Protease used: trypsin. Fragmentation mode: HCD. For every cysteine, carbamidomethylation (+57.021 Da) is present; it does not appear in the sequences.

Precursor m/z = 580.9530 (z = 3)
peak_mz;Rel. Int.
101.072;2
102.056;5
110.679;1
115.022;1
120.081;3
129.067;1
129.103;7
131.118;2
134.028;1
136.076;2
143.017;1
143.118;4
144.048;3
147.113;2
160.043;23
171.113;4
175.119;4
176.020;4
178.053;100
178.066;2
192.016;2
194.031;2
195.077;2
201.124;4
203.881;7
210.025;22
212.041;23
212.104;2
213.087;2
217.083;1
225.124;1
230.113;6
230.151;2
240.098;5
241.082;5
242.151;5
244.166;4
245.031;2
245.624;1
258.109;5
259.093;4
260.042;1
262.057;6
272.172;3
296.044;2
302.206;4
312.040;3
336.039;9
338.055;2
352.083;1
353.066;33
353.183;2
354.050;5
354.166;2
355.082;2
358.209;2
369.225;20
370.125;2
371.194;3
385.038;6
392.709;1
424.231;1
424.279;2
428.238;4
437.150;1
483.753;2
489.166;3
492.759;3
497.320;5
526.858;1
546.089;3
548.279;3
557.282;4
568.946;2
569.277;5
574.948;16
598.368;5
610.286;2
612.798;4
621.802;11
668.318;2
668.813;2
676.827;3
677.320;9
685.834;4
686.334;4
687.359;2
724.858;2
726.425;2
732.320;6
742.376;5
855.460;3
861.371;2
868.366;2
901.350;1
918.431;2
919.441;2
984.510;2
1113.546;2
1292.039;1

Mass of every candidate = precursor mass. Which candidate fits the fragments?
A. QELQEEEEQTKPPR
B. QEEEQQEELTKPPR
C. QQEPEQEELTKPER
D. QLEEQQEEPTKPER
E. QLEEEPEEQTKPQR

Selected: A, QELQEEEEQTKPPR.

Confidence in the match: very high, 99%
Labelled peaks: 175.119 (y1), 272.172 (y2), 369.225 (y3), 497.320 (y4), 598.368 (y5), 726.425 (y6), 855.460 (y7), 428.238 (y7++), 984.510 (y8), 492.759 (y8++), 1113.546 (y9), 557.282 (y9++), 621.802 (y10++), 685.834 (y11++), 742.376 (y12++), 258.109 (b2), 371.194 (b3), 483.753 (y8-H2O++), 548.279 (y9-H2O++), 612.798 (y10-H2O++), 676.827 (y11-H2O++), 677.320 (y11-NH3++), 240.098 (b2-H2O), 241.082 (b2-NH3), 353.183 (b3-H2O), 354.166 (b3-NH3), 610.286 (b5-H2O), 868.366 (b7-H2O), 101.072 (a1), 230.113 (a2), 574.948 (prec-H2O+++), 358.209 (int QTK), 102.056 (immonium E), 686.334 (y11++ isotope)